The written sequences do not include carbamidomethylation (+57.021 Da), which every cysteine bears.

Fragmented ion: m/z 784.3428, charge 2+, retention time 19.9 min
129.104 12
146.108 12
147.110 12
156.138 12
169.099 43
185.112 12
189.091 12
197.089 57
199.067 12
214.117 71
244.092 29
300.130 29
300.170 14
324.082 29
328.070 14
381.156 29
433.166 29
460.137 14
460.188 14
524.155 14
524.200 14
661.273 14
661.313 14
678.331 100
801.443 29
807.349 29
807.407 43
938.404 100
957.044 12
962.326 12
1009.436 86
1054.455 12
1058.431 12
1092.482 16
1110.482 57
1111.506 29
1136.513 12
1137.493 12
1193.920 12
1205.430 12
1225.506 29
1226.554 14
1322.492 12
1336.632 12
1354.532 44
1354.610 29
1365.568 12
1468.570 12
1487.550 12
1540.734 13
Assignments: {"678.331": "y6", "938.404": "y8", "1009.436": "y9", "214.117": "b2", "197.089": "b2-NH3", "1110.482": "y10", "1354.532": "y12", "807.349": "y7", "244.092": "NE internal", "1225.506": "y11", "1092.482": "y10-H2O", "147.110": "y1", "1322.492": "b12", "1468.570": "y13"}
Ranking:
1) VNEDTAMETDSEVK (prob. 99%)
Mods: none | Share of listed intensity explained: 51% | Bond coverage: 10 of 13 | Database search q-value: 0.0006 | Observed mass: 1566.671 Da | Residues whose order the peaks leave open: T9-E12

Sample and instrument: The sample derives from Cicer arietinum. Phosphoproteome study of chickpea seeds across three sequential developmental phases (nutrient synthesis, accumulation and utilization), spanning the photoheterotrophic developing seed to mature and germinating seeds. TiO2-enriched phosphopeptides from each phase were analysed in triplicate. Protein digestion was performed with trypsin. The mass spectrometer used for acquisition was TripleTOF 6600.